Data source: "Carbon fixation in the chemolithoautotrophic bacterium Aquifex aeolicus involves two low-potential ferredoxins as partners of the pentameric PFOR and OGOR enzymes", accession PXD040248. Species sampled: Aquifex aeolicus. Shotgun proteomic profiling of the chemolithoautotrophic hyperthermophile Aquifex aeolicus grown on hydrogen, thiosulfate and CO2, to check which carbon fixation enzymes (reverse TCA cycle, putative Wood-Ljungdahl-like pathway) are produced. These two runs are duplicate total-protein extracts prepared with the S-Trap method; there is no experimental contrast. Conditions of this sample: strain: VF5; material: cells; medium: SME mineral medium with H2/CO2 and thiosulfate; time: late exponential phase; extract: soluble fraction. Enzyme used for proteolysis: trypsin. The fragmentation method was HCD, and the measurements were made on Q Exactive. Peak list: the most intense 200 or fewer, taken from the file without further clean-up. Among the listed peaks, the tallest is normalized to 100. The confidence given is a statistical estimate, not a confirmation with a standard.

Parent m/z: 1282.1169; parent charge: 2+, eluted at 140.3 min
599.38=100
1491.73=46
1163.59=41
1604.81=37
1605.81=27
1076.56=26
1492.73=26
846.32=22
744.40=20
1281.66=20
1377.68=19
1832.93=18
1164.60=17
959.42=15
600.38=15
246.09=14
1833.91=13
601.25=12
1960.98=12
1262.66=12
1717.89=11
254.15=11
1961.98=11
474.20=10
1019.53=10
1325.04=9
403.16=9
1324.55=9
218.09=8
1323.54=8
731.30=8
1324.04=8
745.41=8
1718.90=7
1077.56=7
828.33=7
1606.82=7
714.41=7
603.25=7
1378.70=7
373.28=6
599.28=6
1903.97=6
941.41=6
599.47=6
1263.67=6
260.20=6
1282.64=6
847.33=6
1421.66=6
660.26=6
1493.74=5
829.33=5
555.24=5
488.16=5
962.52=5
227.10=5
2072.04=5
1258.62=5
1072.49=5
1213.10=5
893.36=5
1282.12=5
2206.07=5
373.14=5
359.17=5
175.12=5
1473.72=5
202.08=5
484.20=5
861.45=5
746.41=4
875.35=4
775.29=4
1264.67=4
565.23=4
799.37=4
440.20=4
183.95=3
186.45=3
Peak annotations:
int SGG	202.08
a(2)	218.09
int PE	227.10
b(2)	246.09
y(2)	260.20
b(3)	359.17
int DEGA	373.14
y(3)	373.28
int C[Propionamide]LD	403.16
b(4)	474.20
y(5)	599.38
y(5) iso1	600.38
b(5)	603.25
b(6)	660.26
y(6)	714.41
b(7)	731.30
b(8)-H2O	828.33
b(8)-H2O iso1	829.33
b(8)	846.32
b(8) iso1	847.33
y(7)	861.45
b(9)-H2O	941.41
b(9)	959.42
y(8)	962.52
y(9)	1019.53
b(10)	1072.49
y(10)	1076.56
y(11)	1163.59
y(12)	1262.66
y(12) iso1	1263.67
y(12) iso2	1264.67
y(13)	1377.68
y(14)-H2O	1473.72
y(14)	1491.73
y(14) iso1	1492.73
y(14) iso2	1493.74
y(15)	1604.81
y(15) iso1	1605.81
y(15) iso2	1606.82
y(16)	1717.89
y(16) iso1	1718.90
y(17)	1832.93
y(18)	1903.97
y(19)	1960.98
y(19) iso1	1961.98
y(20)-H2O	2072.04
Call: AC[Propionamide]LDEGADIINDVSGGTFDPEILK
P(correct): 0.75
Close rivals: anything else (confidence 0.25)